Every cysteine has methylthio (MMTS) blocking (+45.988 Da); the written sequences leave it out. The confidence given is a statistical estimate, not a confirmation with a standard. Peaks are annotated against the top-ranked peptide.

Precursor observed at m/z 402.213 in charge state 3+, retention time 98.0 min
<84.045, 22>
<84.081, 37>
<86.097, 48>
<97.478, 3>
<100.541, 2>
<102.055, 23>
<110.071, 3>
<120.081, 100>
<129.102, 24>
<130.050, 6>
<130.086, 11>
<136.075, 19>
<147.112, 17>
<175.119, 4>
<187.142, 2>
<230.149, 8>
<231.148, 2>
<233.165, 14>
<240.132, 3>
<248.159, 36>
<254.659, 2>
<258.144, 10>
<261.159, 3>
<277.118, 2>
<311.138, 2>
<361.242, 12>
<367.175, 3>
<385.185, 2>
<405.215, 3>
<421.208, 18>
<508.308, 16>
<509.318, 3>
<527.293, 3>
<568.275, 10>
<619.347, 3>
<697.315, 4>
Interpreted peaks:
147.112: y1 +K
248.159: y2 +T
361.242: y3 +I
508.308: y4 +F
254.659: y4++
258.144: b2 +KE
421.208: b3 +Y
568.275: b4 +F
697.315: b5 +E
129.102: y1-H2O
130.086: y1-NH3
619.347: y5-H2O
240.132: b2-H2O
230.149: a2
233.165: int. FI-CO
261.159: int. FI
277.118: int. FE
311.138: int. YF
84.045: Imm-E-H2O
84.081: Imm-K-NH3
86.097: Imm-L/I
102.055: Imm-E
120.081: Imm-F
136.075: Imm-Y
Top hit: KEYFEFITK
Reliability: 99%
Formula: C59H85N11O16
Matched intensity: 92%
Cleavages seen: 7 of 8
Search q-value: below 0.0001
Protein match: Intracellular protein transport protein USO1 (USO1, P25386)
Protein positions: 643-651
Order not shown by the fragments: K1-E2

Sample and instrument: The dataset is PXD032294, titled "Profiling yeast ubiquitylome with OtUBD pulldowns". organism=Saccharomyces cerevisiae. Conditions of this sample: material: whole cell lysate, affinity pulldown eluate; medium: YPD; time: mid-exponential phase. enzyme=trypsin. Data acquired on Q Exactive.